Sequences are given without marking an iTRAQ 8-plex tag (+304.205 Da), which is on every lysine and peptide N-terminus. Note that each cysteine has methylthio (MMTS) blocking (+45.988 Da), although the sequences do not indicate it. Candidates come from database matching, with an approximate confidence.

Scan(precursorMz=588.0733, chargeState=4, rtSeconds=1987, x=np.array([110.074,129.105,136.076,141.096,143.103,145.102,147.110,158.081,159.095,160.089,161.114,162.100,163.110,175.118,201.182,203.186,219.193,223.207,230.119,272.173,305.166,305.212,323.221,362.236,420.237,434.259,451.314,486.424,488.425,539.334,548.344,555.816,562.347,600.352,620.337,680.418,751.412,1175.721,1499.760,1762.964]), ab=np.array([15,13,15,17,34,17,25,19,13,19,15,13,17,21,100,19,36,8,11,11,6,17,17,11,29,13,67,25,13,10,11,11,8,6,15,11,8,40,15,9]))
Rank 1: DKEEEMEVATQK
Confidence in the match: 0.99
Alternative assignments: none close
Elemental formula: C79[13C]21H169N24[15N]3O34S
Monoisotopic mass: 2348.2662 Da
Mass error: -0.9 ppm
Intensity explained: 22%
Backbone bonds with an ion: 6 of 11
Protein: Serine/threonine-protein kinase MRCK beta (CDC42BPB, Q9Y5S2)
Residues: 600-611
Species: Homo sapiens
Observed mass: 2348.264 Da
Residues whose order the peaks leave open: K2-E4, M6-E7, V8-A9, T10-Q11
Ion assignments:
y1	451.314
b1	420.237
cleaved tag	305.212
b5++	620.337
b7	1499.760
b4++	555.816
y3	680.418
y2-NH3	562.347

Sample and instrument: The biological material was derived from Homo sapiens. The sample: strain: Calu-3; material: cells. enzyme=trypsin. Data acquired on TripleTOF 5600.